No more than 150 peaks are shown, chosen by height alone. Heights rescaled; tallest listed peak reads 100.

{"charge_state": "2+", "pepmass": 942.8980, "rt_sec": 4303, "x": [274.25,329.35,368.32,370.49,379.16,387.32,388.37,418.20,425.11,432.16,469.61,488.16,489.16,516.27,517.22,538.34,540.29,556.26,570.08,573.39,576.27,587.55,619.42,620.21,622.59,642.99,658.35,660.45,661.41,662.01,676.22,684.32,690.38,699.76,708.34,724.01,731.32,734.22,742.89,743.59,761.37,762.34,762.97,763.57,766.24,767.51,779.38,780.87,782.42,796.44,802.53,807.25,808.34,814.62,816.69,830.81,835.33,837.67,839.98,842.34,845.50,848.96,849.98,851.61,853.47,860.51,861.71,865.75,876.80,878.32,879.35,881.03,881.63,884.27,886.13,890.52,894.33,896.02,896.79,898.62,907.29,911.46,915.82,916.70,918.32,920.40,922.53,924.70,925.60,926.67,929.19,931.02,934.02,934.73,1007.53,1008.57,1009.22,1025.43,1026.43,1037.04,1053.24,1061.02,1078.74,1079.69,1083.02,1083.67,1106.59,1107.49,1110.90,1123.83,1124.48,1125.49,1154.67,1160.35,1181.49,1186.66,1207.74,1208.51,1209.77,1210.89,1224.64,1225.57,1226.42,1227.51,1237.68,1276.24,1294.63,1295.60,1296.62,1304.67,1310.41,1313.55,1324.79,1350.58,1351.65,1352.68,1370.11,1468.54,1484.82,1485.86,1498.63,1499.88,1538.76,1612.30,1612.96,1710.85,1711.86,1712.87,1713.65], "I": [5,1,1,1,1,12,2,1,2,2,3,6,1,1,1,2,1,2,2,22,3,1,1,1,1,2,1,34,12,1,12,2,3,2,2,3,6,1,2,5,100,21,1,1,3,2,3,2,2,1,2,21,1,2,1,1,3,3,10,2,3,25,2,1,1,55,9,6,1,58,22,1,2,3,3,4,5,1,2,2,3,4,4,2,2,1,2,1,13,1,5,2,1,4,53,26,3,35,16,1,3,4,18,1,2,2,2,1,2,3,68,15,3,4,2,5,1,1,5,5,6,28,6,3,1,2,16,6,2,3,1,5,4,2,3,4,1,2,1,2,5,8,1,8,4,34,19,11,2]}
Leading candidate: (+27.99)-C(+57.02)PDC(+57.02)DMAFVTSGELVR (0.90)
Modifications: formylation on the N-terminus, carbamidomethylation on C1 and carbamidomethylation on C4; Formula: C77H121N21O28S3; Monoisotopic mass: 1883.7852 Da; Precursor mass error: -2.0 ppm; Share of listed intensity explained: 72%; Backbone bonds with an ion: 13 of 15; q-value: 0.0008; Precursor neutral mass: 1883.781 Da; Residues the ladder does not order: P2-D3, G12-E13
Identified fragments:
  274.25 y2
  387.32 y3
  388.37 y3 isotope
  573.39 y5
  660.45 y6
  661.41 y6 isotope
  676.22 b5
  742.89 y13^2
  761.37 y7
  762.34 y7 isotope
  779.38 a6
  807.25 b6
  808.34 b6 isotope
  839.98 y15-18^2
  848.96 y15^2
  860.51 y8
  878.32 b7
  879.35 b7 isotope
  1007.53 y9
  1008.57 y9 isotope
  1025.43 b8
  1026.43 b8 isotope
  1078.74 y10
  1079.69 y10 isotope
  1124.48 b9
  1125.49 b9 isotope
  1209.77 y11
  1225.57 b10
  1226.42 b10 isotope
  1294.63 b11-18
  1295.60 b11-18 isotope
  1324.79 y12
  1351.65 b12-18
  1498.63 b13
  1710.85 b15
  1711.86 b15 isotope

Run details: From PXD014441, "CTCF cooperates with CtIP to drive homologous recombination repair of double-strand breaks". The sample analysed here came from Homo sapiens. Recorded for this sample: strain: HEK293T; material: cells; genotype: transient expression of SFB-tagged CTCF; treatment: untreated; dose: 0 Gy; extract: SFB tandem affinity pull-down (streptavidin, S-protein), in-gel trypsin digest. The digestion used trypsin. Spectra were recorded on Orbitrap Fusion Lumos using CID fragmentation. MS2 resolution: low (0.5 m/z tolerance).